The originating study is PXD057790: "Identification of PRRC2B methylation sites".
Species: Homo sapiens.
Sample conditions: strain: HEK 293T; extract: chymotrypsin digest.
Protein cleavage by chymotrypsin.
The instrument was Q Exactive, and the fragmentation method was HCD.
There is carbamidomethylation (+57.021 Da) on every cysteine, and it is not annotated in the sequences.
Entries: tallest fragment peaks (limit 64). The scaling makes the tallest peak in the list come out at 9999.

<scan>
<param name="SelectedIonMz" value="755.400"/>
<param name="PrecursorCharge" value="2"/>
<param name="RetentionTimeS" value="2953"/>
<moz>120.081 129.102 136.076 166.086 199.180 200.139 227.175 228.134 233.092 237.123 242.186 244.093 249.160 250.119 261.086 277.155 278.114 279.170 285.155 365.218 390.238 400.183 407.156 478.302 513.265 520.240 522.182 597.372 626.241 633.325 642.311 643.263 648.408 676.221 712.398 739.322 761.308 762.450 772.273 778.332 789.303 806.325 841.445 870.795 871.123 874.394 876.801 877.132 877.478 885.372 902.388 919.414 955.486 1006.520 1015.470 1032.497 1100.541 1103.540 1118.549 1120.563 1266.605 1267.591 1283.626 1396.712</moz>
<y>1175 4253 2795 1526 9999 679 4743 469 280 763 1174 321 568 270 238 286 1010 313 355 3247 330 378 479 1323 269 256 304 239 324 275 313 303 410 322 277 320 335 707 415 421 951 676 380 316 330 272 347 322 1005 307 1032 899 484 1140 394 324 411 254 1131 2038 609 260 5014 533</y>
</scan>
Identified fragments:
199.180: a2
1283.626: y11
227.175: b2
365.218: y3
136.076: imm Y
1120.563: y10
166.086: y1
478.302: y4
120.081: imm F
242.186: IK internal
1006.520: y9
902.388: b8-17
278.114: YN internal
877.478: y8
919.414: b8
237.123: y2
762.450: y7
200.139: KA internal
1266.605: y11-17
249.160: IY-28 internal
1396.712: y12
407.156: YNE internal
648.408: y6
1015.470: b9-17
400.183: DNGI internal
285.155: NGI internal
390.238: b3
1032.497: b9
244.093: NE internal
642.311: y11^2
522.182: YNED internal
277.155: IY internal
633.325: b5
250.119: YN-28 internal
520.240: IYNE internal
1103.540: y10-17
Sequence: IIYNEDNGIIKAF
Probability correct: 0.99
Next best: none
Modifications: none; Molecular formula: C70H108N16O21; Theoretical neutral mass: 1508.7875 Da; Explained intensity: 76%; Bonds covered: 12 of 12; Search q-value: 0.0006; From protein: Large ribosomal subunit protein uL4 (RPL4, P36578); Residues: 209-221; Precursor neutral mass: 1508.785 Da; Cleavage: one end was not made by the enzyme; Residues whose order the peaks leave open: none